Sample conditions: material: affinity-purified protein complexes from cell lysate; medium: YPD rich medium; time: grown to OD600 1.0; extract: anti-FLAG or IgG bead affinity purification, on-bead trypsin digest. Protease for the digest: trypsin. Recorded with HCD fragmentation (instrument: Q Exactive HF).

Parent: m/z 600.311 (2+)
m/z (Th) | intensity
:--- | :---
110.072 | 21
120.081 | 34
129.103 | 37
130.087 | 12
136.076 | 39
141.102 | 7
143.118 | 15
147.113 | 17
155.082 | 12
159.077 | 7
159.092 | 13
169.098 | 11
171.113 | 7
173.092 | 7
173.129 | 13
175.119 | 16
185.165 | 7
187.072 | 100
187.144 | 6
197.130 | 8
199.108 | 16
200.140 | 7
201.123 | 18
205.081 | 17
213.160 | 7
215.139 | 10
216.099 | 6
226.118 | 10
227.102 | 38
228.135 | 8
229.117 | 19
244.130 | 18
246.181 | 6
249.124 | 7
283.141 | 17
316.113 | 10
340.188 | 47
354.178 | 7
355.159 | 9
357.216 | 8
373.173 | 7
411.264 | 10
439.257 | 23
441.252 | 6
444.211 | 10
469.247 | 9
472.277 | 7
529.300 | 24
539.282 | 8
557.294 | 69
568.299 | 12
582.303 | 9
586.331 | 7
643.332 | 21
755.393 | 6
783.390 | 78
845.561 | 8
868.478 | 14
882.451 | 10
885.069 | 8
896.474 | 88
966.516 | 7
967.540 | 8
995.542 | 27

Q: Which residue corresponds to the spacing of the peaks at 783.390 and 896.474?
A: Gap: 113.084 | Match: leucine or isoleucine (L/I) | Residue mass: 113.084

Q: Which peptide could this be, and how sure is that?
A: KDEAIPELVEG - very high, 99%

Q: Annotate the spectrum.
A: int(LV-CO) = 185.165, y2-H2O+ = 187.072, int(VE-CO) = 201.123, y2+ = 205.081, int(LV) = 213.160, b2-H2O+ = 226.118, b2-NH3+ = 227.102, int(VE) = 229.117, b2+ = 244.130, int(DEA) = 316.113, int(IPE) = 340.188, b3-H2O+ = 355.159, b3+ = 373.173, int(PELV) = 439.257, b4+ = 444.211, a5+ = 529.300, b5-H2O+ = 539.282, b5+ = 557.294, int(PELVE) = 568.299, y6+ = 643.332, a7+ = 755.393, b7+ = 783.390, a8+ = 868.478, b8+ = 896.474, b9+ = 995.542

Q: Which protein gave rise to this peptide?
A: Nascent polypeptide-associated complex subunit beta-1 (EGD1, Q02642), residues 139 to 149.

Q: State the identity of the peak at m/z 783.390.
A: m/z 783.390, ion b7+, the first 7 residues (KDEAIPE), charge 1+.

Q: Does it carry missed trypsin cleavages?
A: Yes, 1; the enzyme did not cut after K1.

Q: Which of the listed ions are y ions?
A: y2 and y6.